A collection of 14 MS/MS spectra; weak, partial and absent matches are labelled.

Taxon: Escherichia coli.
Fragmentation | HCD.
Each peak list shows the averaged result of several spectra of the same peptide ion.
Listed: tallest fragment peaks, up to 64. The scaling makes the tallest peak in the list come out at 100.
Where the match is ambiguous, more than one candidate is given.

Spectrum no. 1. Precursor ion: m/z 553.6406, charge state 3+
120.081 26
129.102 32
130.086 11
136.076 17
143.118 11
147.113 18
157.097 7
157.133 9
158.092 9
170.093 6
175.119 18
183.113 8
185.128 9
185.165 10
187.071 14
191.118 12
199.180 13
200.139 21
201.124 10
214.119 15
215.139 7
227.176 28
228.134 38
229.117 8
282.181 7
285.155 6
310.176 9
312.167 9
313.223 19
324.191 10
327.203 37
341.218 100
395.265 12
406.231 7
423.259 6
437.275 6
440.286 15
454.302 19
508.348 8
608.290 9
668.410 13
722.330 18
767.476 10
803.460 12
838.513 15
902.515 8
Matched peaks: 129.102 y1-H2O, 130.086 y1-NH3, 143.118 a2, 147.113 y1, 406.231 y4, 608.290 y6, 668.410 b6, 722.330 y7, 767.476 b7, 838.513 b8
Interpretation: LGDRLIVAVNSDASTK 0.90
Matched intensity: 20%

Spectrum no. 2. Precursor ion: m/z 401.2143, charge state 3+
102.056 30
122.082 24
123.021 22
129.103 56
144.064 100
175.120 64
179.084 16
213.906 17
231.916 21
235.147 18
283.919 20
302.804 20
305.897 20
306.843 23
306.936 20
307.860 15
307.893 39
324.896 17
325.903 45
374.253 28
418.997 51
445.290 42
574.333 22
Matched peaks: 102.056 immonium E, 175.120 y1, 374.253 y3, 445.290 y4, 574.333 y5
Interpretation: KQQNEEAAKR 0.90
Matched intensity: 26%

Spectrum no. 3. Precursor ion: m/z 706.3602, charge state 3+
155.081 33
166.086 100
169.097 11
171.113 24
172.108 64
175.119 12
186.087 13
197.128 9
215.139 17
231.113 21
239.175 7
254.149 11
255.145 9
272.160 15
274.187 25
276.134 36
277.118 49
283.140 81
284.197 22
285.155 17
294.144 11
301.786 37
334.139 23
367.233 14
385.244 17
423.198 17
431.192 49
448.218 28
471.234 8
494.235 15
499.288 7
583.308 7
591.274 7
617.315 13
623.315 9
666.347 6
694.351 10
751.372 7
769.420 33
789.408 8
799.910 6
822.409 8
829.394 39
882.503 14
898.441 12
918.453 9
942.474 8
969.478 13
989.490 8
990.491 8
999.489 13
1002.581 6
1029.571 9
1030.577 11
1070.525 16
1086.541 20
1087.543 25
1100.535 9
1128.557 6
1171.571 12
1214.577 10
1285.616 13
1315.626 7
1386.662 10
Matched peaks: 166.086 y1, 171.113 b2, 254.149 internal GLT-H2O, 272.160 internal GLT, 276.134 y2-H2O, 277.118 y2-NH3, 283.140 internal PGQ, 284.197 b3, 294.144 y2, 334.139 y3-NH3, 367.233 b4-H2O, 385.244 b4, 423.198 internal HGLD, 431.192 y4-NH3, 448.218 y4, 499.288 b5, 583.308 b6-NH3, 799.910 b15 2+
Interpretation: LGLTNTTFQTVHGLDAPGQF 0.90
Matched intensity: 43%

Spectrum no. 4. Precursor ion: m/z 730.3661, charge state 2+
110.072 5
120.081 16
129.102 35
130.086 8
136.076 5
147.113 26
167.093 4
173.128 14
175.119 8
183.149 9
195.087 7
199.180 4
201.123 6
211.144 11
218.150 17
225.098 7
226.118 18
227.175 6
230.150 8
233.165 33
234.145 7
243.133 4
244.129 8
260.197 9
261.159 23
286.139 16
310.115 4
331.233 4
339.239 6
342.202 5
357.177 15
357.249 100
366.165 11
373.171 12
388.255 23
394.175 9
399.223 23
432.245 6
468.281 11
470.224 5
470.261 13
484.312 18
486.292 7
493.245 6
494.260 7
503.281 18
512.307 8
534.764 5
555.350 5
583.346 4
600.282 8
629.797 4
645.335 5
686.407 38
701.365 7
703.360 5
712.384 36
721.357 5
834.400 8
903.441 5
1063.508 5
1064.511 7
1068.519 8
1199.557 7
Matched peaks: 129.102 y1-H2O, 130.086 y1-NH3, 136.076 immonium Y, 147.113 y1, 230.150 b2, 493.245 y8-NH3 2+, 721.357 precursor-H2O 2+
Interpretation: KTDLGIAYC[+57.0215]QYK 0.60

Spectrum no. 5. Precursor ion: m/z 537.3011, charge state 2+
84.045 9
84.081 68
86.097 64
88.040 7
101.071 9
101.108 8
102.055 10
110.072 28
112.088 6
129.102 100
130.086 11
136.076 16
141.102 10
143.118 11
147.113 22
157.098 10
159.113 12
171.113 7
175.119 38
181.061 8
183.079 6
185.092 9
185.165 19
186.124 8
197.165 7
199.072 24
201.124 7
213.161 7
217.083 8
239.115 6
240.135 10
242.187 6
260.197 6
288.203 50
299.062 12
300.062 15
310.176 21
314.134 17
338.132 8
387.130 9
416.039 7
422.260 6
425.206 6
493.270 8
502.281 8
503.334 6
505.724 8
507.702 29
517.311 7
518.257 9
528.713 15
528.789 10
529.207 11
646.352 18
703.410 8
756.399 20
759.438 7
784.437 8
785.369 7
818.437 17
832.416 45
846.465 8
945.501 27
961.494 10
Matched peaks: 84.045 immonium E-H2O, 84.081 immonium K-NH3, 86.097 immonium L/I, 101.108 a1, 102.055 immonium E, 112.088 immonium R-NH3, 175.119 y1, 242.187 b2, 288.203 y2, 517.311 y5, 528.789 precursor-NH3 2+, 646.352 y6, 832.416 y8, 945.501 y9
Interpretation: KLGEEGATLR 0.99
Matched intensity: 36%

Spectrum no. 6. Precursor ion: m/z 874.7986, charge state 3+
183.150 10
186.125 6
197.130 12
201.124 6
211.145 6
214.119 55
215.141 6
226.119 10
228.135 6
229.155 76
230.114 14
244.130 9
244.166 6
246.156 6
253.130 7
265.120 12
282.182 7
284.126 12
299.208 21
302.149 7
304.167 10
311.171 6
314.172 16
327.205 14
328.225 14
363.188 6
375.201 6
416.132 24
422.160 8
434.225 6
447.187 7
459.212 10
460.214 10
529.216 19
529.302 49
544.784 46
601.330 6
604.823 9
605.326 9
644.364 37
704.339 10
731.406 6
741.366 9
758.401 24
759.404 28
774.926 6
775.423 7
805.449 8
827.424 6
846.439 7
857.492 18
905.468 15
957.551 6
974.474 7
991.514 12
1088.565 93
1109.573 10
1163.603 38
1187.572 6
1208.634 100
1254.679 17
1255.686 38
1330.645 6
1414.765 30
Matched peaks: 186.125 b2, 214.119 internal GGV, 244.130 y2-H2O, 282.182 internal IPA, 284.126 internal PGE, 299.208 internal IKG, 327.205 internal GGVI, 375.201 internal FIN, 447.187 internal PGEY, 529.302 y5, 544.784 y10 2+, 601.330 y11 2+, 604.823 b10 2+, 605.326 b10 2+ isotope, 759.404 b14-NH3 2+, 805.449 y7, 991.514 y9, 1088.565 y10, 1208.634 b10, 1414.765 y14
Interpretation: KGYEFINDIKGGVIPGEYIPAVDK 0.90
Matched intensity: 47%

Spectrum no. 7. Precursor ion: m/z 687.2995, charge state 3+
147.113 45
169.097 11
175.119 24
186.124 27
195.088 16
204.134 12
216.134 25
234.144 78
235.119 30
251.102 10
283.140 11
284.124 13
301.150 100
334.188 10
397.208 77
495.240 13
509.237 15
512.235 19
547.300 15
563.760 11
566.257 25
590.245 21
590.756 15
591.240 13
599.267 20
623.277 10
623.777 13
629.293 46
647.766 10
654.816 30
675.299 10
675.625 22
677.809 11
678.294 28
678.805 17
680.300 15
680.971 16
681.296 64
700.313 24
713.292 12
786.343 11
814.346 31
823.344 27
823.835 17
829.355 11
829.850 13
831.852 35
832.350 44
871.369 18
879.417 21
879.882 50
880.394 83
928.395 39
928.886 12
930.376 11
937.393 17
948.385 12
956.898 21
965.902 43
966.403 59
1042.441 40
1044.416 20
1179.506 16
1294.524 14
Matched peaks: 147.113 y1, 169.097 b2-NH3, 186.124 b2, 216.134 y2-H2O, 234.144 y2, 251.102 internal YS, 283.140 b3-H2O, 284.124 b3-NH3, 301.150 b3, 397.208 y3, 509.237 b9 2+, 512.235 y4, 590.756 y10 2+, 599.267 y5, 623.777 b11 2+, 681.296 precursor-H2O 3+, 700.313 y6, 786.343 y13 2+, 814.346 y7, 823.344 b15-H2O 2+, 823.835 b15-NH3 2+, 829.850 y14 2+, 832.350 b15 2+, 871.369 y15-H2O 2+, 880.394 b8, 928.395 y8, 928.886 y16-H2O 2+, 948.385 b17-H2O 2+, 966.403 y17 2+
Interpretation: KGN[+0.9840]TSLYDHN[+0.9840]NNTSDYSK 0.55 / KGN[+0.9840]TSLYDHNN[+0.9840]NTSDYSK 0.35

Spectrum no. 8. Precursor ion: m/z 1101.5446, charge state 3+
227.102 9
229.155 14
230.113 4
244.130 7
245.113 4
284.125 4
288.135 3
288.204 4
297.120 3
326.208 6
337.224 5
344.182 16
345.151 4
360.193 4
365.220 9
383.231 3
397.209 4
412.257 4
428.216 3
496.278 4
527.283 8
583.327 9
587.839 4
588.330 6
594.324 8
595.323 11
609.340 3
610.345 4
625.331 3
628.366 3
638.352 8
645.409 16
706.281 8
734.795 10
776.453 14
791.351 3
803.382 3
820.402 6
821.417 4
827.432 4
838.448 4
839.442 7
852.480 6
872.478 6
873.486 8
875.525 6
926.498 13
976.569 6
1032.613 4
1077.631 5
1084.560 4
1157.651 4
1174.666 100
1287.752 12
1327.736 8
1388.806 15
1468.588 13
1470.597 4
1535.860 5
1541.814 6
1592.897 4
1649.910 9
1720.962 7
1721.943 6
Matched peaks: 288.204 y2, 587.839 y10 2+, 645.409 y5, 776.453 y6, 852.480 y16-NH3 2+, 875.525 y7, 976.569 y8, 1077.631 y9, 1157.651 y10-NH3, 1174.666 y10, 1287.752 y11, 1388.806 y12, 1535.860 y13, 1592.897 y14, 1649.910 y15, 1720.962 y16, 1721.943 y16 isotope
Interpretation: LAQM[+15.9949]NYGGC[+57.0215]VAAC[+57.0215]GLAGGFTLPTTVMPFILR 0.90
Matched intensity: 43%

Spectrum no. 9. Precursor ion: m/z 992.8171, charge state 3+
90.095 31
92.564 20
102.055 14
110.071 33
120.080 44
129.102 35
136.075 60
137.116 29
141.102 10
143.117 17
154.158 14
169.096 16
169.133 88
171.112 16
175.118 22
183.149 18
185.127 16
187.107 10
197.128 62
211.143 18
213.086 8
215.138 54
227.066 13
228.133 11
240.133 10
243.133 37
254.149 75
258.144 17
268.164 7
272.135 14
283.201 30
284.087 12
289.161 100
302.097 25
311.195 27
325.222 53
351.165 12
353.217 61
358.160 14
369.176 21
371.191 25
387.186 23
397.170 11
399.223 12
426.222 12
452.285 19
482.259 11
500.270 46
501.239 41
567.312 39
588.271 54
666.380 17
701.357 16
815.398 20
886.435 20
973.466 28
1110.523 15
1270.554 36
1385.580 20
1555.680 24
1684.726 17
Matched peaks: 102.055 immonium E, 110.071 immonium H, 175.118 y1, 215.138 a2, 243.133 b2, 254.149 internal PVG, 268.164 internal GLP, 272.135 y2-NH3, 284.087 internal EDG-H2O, 289.161 y2, 302.097 internal EDG, 353.217 internal PVGV, 358.160 b3, 371.191 internal GVVD, 397.170 b4-H2O, 399.223 internal VEGL, 452.285 internal PVGVV, 501.239 y4, 567.312 internal PVGVVD, 588.271 y5, 701.357 y6, 815.398 y7, 886.435 y8, 973.466 y9, 1110.523 y10, 1270.554 y12, 1385.580 y13, 1555.680 y15, 1684.726 y16
Interpretation: LEDGLPVGVVDVVEGLDGCHSANISPDNR 0.99
Matched intensity: 52%

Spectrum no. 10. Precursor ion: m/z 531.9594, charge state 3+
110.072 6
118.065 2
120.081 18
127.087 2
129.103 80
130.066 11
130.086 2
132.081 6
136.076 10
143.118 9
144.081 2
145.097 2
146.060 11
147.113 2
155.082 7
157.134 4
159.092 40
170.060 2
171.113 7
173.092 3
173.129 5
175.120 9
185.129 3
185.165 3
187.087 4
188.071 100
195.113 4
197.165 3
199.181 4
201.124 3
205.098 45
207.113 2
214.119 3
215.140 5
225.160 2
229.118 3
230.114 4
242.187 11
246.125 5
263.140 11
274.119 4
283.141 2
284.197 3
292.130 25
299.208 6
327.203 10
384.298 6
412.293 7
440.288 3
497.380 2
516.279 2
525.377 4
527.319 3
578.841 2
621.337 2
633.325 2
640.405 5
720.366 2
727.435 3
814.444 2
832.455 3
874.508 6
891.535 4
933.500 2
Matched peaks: 120.081 immonium F, 159.092 immonium W, 187.087 y1-H2O, 205.098 y1, 225.160 b2-NH3, 242.187 b2, 274.119 y2-H2O, 284.197 internal GIL, 292.130 y2, 299.208 b3, 384.298 a4, 412.293 b4, 497.380 a5, 525.377 b5, 578.841 b11-H2O 2+, 640.405 b6, 720.366 y6, 727.435 b7, 874.508 b8
Interpretation: LKGILDSFKATQSW 0.99
Matched intensity: 35%

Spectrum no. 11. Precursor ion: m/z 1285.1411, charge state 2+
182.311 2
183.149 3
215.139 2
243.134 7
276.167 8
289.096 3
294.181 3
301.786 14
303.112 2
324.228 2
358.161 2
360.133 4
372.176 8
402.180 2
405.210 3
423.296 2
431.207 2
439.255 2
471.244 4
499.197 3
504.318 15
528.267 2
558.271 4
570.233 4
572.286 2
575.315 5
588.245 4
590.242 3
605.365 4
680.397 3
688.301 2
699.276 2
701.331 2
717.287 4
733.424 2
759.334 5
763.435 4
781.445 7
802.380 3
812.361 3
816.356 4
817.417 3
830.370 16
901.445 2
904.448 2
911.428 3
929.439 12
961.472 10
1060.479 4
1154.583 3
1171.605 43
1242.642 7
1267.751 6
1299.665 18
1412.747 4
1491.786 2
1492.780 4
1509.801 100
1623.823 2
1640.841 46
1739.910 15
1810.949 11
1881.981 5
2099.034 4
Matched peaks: 215.139 a2, 243.134 b2, 276.167 y2, 289.096 internal GC[+57.0215]A, 303.112 internal C[+57.0215]AA, 358.161 internal EEV, 360.133 internal GC[+57.0215]AA, 372.176 b3, 402.180 internal C[+57.0215]AAV, 405.210 y3, 471.244 b4, 528.267 b5, 575.315 y5, 688.301 b6, 759.334 b7, 802.380 a8, 812.361 b8-H2O, 817.417 y7, 830.370 b8, 901.445 a9, 904.448 y8, 911.428 b9-H2O, 929.439 b9, 961.472 y9, 1060.479 b10, 1154.583 y11-NH3, 1171.605 y11, 1242.642 y12, 1299.665 y13, 1412.747 y14, 1491.786 y15-H2O, 1492.780 y15-NH3, 1509.801 y15, 1623.823 y16-NH3, 1640.841 y16, 1739.910 y17, 1810.949 y18, 1881.981 y19, 2099.034 y21
Interpretation: LEEVGC[+57.0215]AAVMPLGAPIGSNQGLETR 0.99
Matched intensity: 79%

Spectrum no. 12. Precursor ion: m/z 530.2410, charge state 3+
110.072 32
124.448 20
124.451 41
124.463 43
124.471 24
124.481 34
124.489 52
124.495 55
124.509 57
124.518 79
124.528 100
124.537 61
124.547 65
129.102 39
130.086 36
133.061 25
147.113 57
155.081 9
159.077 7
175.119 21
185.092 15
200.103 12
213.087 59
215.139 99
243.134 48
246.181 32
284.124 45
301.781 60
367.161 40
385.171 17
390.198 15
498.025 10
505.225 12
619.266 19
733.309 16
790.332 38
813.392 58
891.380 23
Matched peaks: 129.102 y1-H2O, 130.086 y1-NH3, 147.113 y1, 215.139 a2, 243.134 b2, 284.124 internal PDA, 367.161 y6 2+, 385.171 internal PDAT, 390.198 y3, 505.225 y4, 619.266 y5, 733.309 y6, 790.332 y7, 891.380 y8
Interpretation: LEPDATATGNNDNEK 0.99
Matched intensity: 34%

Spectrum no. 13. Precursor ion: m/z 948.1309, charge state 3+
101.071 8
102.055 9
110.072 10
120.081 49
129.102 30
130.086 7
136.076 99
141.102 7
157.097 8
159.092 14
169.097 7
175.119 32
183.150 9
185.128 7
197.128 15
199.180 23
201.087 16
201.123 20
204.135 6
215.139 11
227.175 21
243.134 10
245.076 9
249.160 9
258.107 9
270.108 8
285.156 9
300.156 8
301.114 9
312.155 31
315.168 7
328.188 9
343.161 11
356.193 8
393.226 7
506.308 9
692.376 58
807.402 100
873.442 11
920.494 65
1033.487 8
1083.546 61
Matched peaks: 101.071 immonium Q, 102.055 immonium E, 120.081 immonium F, 136.076 immonium Y, 175.119 y1, 185.128 internal LA, 201.087 internal AE, 201.123 a2, 215.139 internal EL-CO, 243.134 internal EL, 245.076 internal DE, 258.107 internal EQ, 300.156 internal GEL, 301.114 internal AND, 343.161 internal NDI, 393.226 y3, 506.308 y4, 692.376 y6, 807.402 y7, 920.494 y8, 1033.487 b9, 1083.546 y9
Interpretation: LDEQFSAELAELANDIYLN[+0.9840]GELFAR 0.90
Matched intensity: 71%

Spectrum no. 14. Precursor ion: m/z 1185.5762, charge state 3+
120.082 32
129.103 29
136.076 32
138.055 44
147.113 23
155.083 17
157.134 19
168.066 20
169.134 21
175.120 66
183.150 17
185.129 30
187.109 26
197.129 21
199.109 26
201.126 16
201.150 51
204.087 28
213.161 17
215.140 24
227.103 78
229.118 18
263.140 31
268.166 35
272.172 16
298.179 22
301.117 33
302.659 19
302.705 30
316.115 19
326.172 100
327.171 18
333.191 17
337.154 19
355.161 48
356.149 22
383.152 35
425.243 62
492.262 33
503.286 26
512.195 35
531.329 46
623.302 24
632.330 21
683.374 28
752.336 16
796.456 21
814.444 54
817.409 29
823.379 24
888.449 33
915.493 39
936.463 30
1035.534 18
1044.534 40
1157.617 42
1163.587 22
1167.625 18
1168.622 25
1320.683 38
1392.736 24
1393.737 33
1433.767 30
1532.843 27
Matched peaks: 136.076 immonium Y, 157.134 a2, 175.120 y1, 185.129 b2, 492.262 y4, 623.302 y5, 752.336 y6, 823.379 y7, 936.463 y8, 1035.534 y9, 1163.587 y10
Interpretation: LAENQLLLDDSYNAN[+0.9840]VGSMTAAVQVLAEMPGYR 0.35 / LAEN[+0.9840]QLLLDDSYNANVGSMTAAVQVLAEMPGYR 0.30 / LAENQLLLDDSYN[+0.9840]ANVGSMTAAVQVLAEMPGYR 0.25